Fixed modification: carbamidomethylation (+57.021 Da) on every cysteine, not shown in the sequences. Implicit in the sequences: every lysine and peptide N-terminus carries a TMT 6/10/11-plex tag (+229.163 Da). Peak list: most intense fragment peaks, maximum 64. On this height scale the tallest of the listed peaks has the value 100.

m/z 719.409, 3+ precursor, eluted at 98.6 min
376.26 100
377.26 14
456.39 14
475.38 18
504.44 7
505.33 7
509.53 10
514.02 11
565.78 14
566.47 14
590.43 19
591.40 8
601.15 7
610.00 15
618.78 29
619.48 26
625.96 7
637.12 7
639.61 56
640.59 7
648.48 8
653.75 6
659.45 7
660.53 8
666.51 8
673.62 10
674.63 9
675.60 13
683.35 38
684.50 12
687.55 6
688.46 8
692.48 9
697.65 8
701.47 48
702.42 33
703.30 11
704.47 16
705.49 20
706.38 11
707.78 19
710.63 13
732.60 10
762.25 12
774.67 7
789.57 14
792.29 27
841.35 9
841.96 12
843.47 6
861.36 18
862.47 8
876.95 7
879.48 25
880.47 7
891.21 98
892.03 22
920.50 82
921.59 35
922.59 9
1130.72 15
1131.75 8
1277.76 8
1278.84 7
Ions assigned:
m/z 376.26: y1
m/z 377.26: y1 M+1
m/z 456.39: b2
m/z 475.38: y2
m/z 509.53: b7++
m/z 514.02: y7++
m/z 565.78: b8++
m/z 590.43: y3
m/z 610.00: y9-H2O++
m/z 618.78: y9++
m/z 619.48: b3
m/z 639.61: b9++
m/z 683.35: b10++
m/z 688.46: y4-NH3
m/z 705.49: y4
m/z 706.38: y4 M+1
m/z 732.60: b4
m/z 789.57: b5
m/z 841.35: b13++
m/z 879.48: y6
m/z 880.47: y6 M+1
m/z 891.21: b14++
m/z 920.50: b6
m/z 921.59: b6 M+1
m/z 1130.72: b8
m/z 1131.75: b8 M+1
m/z 1277.76: b9
m/z 1278.84: b9 M+1
Suggested sequence: IIYLGMPLFSSDDVK (0.99)
PTMs: only the fixed ones
Formula: C95[13C]8H164N18[15N]2O27S
Monoisotopic mass: 2155.2005 Da
Bond coverage: 13 of 14
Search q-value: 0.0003
Precursor neutral mass: 2155.205 Da

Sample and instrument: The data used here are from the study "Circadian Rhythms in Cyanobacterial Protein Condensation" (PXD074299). In terms of species, the sample is from Synechococcus elongatus PCC 7942 = FACHB-805. Conditions of this sample: strain: PCC 7942; time: dawn; extract: insoluble pellet fraction. The enzyme used for digestion was trypsin. Fragmentation by CID; spectra measured on Orbitrap Fusion Lumos. The fragment scans are low resolution (about ±0.5 m/z).